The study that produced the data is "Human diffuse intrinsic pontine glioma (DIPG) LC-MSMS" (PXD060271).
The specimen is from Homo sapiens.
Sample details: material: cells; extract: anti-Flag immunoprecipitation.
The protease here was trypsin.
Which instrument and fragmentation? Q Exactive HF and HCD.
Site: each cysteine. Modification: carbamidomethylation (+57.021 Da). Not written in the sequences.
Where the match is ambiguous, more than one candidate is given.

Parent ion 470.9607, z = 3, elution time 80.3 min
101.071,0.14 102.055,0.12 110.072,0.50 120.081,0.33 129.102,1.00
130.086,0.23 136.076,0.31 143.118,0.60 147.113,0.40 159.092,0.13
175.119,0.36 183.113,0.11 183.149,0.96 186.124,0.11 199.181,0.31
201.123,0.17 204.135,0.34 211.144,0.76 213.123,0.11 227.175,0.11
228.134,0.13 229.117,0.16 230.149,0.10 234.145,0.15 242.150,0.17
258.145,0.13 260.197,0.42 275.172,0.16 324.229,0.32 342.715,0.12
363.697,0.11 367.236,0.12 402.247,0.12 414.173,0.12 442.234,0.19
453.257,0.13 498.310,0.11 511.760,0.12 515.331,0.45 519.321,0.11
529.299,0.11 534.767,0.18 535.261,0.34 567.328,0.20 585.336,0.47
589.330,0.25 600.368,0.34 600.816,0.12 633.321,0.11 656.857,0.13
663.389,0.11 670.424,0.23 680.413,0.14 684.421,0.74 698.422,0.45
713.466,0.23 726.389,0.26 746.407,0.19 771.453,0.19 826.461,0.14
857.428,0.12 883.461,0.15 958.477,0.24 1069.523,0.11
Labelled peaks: 147.113 [y1] | 234.145 [y2] | 600.368 [y6] | 713.466 [y7] | 498.310 [b4] | 585.336 [b5] | 698.422 [b6] | 129.102 [y1-18] | 130.086 [y1-17] | 201.123 [y4-17^2] | 242.150 [y5-18^2] | 567.328 [b5-18] | 680.413 [b6-18] | 670.424 [a6] | 102.055 [imm E]
Top candidate: IRVESLLVT[Dehydrated]AISK
Estimated confidence: moderate, 75%